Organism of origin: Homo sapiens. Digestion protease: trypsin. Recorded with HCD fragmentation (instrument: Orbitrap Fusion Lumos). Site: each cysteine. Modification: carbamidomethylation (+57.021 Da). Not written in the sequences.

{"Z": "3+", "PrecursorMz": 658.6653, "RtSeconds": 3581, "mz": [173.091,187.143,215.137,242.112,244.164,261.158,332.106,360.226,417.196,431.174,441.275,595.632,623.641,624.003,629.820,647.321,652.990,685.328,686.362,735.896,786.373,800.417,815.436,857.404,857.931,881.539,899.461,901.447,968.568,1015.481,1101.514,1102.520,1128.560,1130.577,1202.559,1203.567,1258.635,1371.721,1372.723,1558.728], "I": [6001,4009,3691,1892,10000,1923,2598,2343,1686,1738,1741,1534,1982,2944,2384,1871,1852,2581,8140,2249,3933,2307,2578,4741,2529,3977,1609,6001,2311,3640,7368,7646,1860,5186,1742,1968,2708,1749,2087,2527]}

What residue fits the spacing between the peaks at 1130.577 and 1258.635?
Gap of 128.058 observed, consistent with residue mass 128.059 for glutamine (Q).

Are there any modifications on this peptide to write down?
Nope.

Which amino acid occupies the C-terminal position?
Lysine, written K.

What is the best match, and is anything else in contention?
ATSDEVLQSDLSAHYIPK (very strong, 99%)

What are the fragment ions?
- b2, 173.091
- b3-H2O, 242.112
- y2, 244.164
- int(SDE), 332.106
- int(SDEV), 431.174
- y11++, 629.820
- p-NH3+++, 652.990
- y12++, 686.362
- y13++, 735.896
- y14++, 800.417
- y7, 815.436
- b16-NH3++, 857.404
- y15++, 857.931
- y16++, 901.447
- y10, 1130.577
- y11, 1258.635
- y12, 1371.721
- y12 isotope, 1372.723